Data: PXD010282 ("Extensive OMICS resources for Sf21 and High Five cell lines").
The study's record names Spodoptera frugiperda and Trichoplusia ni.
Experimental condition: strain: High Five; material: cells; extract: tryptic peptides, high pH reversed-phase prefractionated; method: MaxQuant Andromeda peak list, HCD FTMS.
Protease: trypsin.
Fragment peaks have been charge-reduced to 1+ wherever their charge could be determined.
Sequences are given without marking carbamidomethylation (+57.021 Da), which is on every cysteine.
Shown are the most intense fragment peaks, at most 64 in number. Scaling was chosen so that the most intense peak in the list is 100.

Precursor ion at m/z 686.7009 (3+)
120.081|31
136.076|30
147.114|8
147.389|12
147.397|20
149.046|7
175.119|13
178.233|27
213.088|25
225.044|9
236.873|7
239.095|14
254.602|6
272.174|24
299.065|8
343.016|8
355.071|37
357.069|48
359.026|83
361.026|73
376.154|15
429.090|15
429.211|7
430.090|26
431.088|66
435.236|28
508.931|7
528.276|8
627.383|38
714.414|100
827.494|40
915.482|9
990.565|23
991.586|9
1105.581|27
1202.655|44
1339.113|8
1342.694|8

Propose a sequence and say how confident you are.
VQSNVAVGTPDYISPEILR, 0.99

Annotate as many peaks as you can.
- 714.414: y6
- 1202.655: y10
- 827.494: y7
- 627.383: y5
- 136.076: imm Y
- 1105.581: y9
- 990.565: y8
- 175.119: y1
- 1342.694: y12-H2O
- 528.276: b5
- 429.211: b4

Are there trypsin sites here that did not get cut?
No site was missed.

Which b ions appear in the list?
b4 and b5.

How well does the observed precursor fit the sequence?
Taking 686.7004 as the calculated m/z, the error equals +0.8 ppm.